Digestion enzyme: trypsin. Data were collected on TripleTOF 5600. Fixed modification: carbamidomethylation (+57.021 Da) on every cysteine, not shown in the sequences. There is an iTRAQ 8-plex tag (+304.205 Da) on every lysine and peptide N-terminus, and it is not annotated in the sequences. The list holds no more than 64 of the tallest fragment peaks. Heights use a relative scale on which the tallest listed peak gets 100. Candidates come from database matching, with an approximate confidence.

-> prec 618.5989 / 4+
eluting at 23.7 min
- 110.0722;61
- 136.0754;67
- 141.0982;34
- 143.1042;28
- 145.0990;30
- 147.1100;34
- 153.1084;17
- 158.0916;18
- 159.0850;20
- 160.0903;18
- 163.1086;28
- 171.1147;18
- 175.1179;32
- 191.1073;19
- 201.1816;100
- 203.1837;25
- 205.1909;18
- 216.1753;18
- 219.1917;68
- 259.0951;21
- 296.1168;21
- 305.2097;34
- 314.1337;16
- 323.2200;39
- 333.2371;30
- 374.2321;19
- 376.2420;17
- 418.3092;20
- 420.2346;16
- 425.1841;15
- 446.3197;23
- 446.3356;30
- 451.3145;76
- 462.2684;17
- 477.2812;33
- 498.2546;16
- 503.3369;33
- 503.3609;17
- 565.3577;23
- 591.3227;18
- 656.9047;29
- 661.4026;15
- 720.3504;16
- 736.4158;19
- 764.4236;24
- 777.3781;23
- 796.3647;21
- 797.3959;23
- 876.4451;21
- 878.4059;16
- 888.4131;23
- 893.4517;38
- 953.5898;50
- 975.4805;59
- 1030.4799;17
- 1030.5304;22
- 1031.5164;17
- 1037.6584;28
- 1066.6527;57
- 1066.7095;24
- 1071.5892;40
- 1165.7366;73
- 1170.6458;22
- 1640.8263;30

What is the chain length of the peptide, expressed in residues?
Peptide length = 17 residues.

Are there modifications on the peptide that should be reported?
No, none to report.

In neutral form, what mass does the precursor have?
The calculation (m/z − 1.00728) × 4 returns 2470.366 Da.

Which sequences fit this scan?
KSEIVFIAPTGEEISSR
Conf.: 99%

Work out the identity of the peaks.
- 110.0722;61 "?"
- 136.0754;67 "?"
- 141.0982;34 "?"
- 143.1042;28 "?"
- 145.0990;30 "?"
- 147.1100;34 "?"
- 153.1084;17 "?"
- 158.0916;18 "y1-17"
- 159.0850;20 "?"
- 160.0903;18 "?"
- 163.1086;28 "?"
- 171.1147;18 "?"
- 175.1179;32 "y1"
- 191.1073;19 "?"
- 201.1816;100 "?"
- 203.1837;25 "?"
- 205.1909;18 "?"
- 216.1753;18 "?"
- 219.1917;68 "?"
- 259.0951;21 "?"
- 296.1168;21 "?"
- 305.2097;34 "intact tag"
- 314.1337;16 "?"
- 323.2200;39 "?"
- 333.2371;30 "?"
- 374.2321;19 "?"
- 376.2420;17 "?"
- 418.3092;20 "?"
- 420.2346;16 "?"
- 425.1841;15 "?"
- 446.3197;23 "?"
- 446.3356;30 "?"
- 451.3145;76 "?"
- 462.2684;17 "y4"
- 477.2812;33 "?"
- 498.2546;16 "?"
- 503.3369;33 "?"
- 503.3609;17 "?"
- 565.3577;23 "?"
- 591.3227;18 "?"
- 656.9047;29 "b6(2+)"
- 661.4026;15 "?"
- 720.3504;16 "y6"
- 736.4158;19 "?"
- 764.4236;24 "?"
- 777.3781;23 "y7"
- 796.3647;21 "?"
- 797.3959;23 "?"
- 876.4451;21 "?"
- 878.4059;16 "y8"
- 888.4131;23 "?"
- 893.4517;38 "?"
- 953.5898;50 "b3"
- 975.4805;59 "y9"
- 1030.4799;17 "?"
- 1030.5304;22 "?"
- 1031.5164;17 "?"
- 1037.6584;28 "?"
- 1066.6527;57 "b4"
- 1066.7095;24 "?"
- 1071.5892;40 "?"
- 1165.7366;73 "b5"
- 1170.6458;22 "?"
- 1640.8263;30 "?"

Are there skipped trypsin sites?
Yes, 1; the enzyme did not cut after K1.